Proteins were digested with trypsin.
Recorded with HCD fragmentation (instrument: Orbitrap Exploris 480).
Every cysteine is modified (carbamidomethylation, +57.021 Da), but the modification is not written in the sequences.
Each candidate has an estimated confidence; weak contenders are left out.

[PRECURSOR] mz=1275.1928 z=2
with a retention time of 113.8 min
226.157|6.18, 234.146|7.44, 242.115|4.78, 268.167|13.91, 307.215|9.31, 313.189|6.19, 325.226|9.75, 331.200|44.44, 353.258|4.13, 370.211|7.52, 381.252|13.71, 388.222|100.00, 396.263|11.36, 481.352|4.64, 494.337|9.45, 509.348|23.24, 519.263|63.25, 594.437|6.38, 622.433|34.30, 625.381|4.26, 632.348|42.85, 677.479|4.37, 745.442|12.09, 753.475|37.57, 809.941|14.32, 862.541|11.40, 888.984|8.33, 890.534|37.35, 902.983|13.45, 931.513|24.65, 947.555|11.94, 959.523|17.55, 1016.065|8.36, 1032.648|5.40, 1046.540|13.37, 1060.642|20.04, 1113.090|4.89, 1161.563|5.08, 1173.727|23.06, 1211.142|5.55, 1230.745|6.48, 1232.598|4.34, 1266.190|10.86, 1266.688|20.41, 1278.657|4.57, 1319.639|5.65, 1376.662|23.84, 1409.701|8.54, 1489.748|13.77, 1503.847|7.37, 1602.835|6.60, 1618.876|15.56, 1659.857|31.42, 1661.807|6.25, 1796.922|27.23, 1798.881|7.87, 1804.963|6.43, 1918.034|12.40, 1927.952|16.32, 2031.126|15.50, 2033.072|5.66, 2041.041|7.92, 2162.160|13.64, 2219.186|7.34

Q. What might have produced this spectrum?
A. KPVALLMHGLLGSADDWLLMGPSK
Probability: 0.99
Could also be: -

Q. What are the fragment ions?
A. b2 = 226.157; y2 = 234.146; internal GPS = 242.115; internal PVA = 268.167; b3-H2O = 307.215; y3-H2O = 313.189; b3 = 325.226; y3 = 331.200; y4-H2O = 370.211; internal PVAL = 381.252; y4 = 388.222; b4 = 396.263; a5 = 481.352; internal PVALL = 494.337; b5 = 509.348; y5 = 519.263; a6 = 594.437; b6 = 622.433; internal PVALLM = 625.381; y6 = 632.348; b7 = 753.475; b16++ = 809.941; a8 = 862.541; b8 = 890.534; b17++ = 902.983; y8 = 931.513; b9 = 947.555; b18++ = 959.523; b19++ = 1016.065; a10 = 1032.648; y9 = 1046.540; b10 = 1060.642; y21++ = 1113.090; y10 = 1161.563; b11 = 1173.727; y23++ = 1211.142; b12 = 1230.745; y11 = 1232.598; prec-H2O++ = 1266.190; prec-NH3++ = 1266.688; y12 = 1319.639; y13 = 1376.662; y14 = 1489.748; b15 = 1503.847; y15 = 1602.835; b16 = 1618.876; y16 = 1659.857; y17 = 1796.922; b17 = 1804.963; b18 = 1918.034; y18 = 1927.952; b19 = 2031.126; y19 = 2041.041; b20 = 2162.160; b21 = 2219.186